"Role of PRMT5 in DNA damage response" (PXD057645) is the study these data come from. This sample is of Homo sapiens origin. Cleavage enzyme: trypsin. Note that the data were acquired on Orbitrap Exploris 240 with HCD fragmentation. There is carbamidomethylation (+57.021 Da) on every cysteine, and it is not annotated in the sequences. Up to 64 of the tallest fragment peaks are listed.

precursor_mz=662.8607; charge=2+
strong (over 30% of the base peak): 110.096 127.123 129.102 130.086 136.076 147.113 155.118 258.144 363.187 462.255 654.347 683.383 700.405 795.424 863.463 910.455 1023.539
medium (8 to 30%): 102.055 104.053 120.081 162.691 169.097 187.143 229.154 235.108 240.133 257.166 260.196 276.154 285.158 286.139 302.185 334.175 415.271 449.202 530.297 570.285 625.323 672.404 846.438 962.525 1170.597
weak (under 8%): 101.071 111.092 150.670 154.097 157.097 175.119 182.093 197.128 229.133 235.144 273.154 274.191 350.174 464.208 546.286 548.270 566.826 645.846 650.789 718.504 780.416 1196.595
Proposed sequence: [Delta:H(2)C(2)]-KFLDGIYVSEK (strong, 90%)
Modified residues: an acetaldehyde adduct on the N-terminus
Theoretical neutral mass: 1323.7075 Da
Precursor mass error: -0.5 ppm
Matched intensity: 79%
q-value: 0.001
Protein match: Large ribosomal subunit protein uL6 (RPL9, P32969)
Protein positions: 174-184
Residues the ladder does not order: G5-I6
Fragment annotation: 102.055: imm E | 120.081: imm F | 127.123: a1+ | 129.102: y1-H2O+ | 130.086: y1-NH3+ | 136.076: imm Y | 147.113: y1+ | 155.118: b1+ | 258.144: y2-H2O+ | 274.191: a2+ | 276.154: y2+ | 285.158: b2-NH3+ | 286.139: int(LDG) | 302.185: b2+ | 334.175: int(GIY) | 363.187: y3+ | 415.271: b3+ | 449.202: int(DGIY) | 462.255: y4+ | 530.297: b4+ | 570.285: b5-NH3+ | 625.323: y5+ | 654.347: p-NH3++ | 672.404: a6+ | 683.383: b6-NH3+ | 700.405: b6+ | 795.424: y7+ | 846.438: b7-NH3+ | 863.463: b7+ | 910.455: y8+ | 962.525: b8+ | 1023.539: y9+ | 1170.597: y10+